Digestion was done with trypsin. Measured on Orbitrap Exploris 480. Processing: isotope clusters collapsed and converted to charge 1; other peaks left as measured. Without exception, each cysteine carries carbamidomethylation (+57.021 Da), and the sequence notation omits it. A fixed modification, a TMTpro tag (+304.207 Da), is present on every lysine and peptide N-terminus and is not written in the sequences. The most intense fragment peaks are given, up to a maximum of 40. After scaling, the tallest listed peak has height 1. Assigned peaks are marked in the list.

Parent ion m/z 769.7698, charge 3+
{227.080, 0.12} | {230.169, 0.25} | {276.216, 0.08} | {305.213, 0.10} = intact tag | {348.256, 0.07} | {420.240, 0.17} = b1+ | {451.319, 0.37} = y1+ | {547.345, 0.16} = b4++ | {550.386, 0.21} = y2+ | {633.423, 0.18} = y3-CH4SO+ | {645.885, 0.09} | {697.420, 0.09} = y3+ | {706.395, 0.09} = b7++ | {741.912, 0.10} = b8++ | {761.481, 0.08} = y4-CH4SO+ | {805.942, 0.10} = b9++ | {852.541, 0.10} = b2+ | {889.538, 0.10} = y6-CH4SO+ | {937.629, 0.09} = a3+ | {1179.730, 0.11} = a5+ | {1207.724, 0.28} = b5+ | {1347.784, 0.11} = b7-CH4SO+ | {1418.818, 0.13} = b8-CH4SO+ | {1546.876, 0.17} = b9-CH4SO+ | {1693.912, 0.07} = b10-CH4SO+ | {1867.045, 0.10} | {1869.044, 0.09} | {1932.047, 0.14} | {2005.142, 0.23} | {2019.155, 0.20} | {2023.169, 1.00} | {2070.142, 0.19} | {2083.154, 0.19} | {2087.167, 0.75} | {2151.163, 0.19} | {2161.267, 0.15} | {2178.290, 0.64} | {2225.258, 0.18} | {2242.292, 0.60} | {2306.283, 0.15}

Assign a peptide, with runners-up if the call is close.
DKLQNM[Oxidation]GAQM[Oxidation]VK (confidence 0.99)

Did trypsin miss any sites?
1 altogether: after K2.

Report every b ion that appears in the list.
b1, b2, b4, b5, b7, b8 and b9.

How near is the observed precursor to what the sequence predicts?
The error is -1.4 ppm relative to the theoretical m/z of 769.7709.

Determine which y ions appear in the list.
y1, y2 and y3.